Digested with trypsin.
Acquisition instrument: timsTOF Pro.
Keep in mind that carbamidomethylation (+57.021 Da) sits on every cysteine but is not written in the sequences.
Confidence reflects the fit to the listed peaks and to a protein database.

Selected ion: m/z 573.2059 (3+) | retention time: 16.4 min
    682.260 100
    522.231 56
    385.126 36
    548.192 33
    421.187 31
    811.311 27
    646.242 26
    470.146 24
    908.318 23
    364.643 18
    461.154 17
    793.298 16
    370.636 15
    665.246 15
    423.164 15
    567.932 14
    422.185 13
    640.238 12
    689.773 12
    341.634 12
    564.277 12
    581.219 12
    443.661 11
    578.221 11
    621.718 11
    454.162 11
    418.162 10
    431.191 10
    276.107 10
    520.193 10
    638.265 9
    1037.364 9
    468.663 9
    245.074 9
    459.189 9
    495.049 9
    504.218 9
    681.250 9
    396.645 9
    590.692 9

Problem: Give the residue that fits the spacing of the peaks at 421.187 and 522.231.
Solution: For a gap of 101.044, the match is threonine (T), with residue mass 101.048.

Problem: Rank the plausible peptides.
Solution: SCHYPM(ox)DECTMDR 0.99

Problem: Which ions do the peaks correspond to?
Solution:
mz,ion
341.634,y5²⁺
385.126,b3
396.645,b6²⁺
421.187,y3
454.162,b7²⁺
504.218,y4-H2O
520.193,a4
522.231,y4
548.192,b4
665.246,y5-NH3
682.260,y5
793.298,y6-H2O
811.311,y6
908.318,y7-H2O

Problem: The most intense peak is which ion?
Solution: The peak at m/z 682.260 is the ion y5, which here means the last 5 residues (CTMDR), charge 1+.

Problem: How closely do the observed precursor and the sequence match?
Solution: Referenced to the computed m/z of 573.2073, the error is -2.4 ppm.

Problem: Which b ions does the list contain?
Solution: b3, b4, b6 and b7.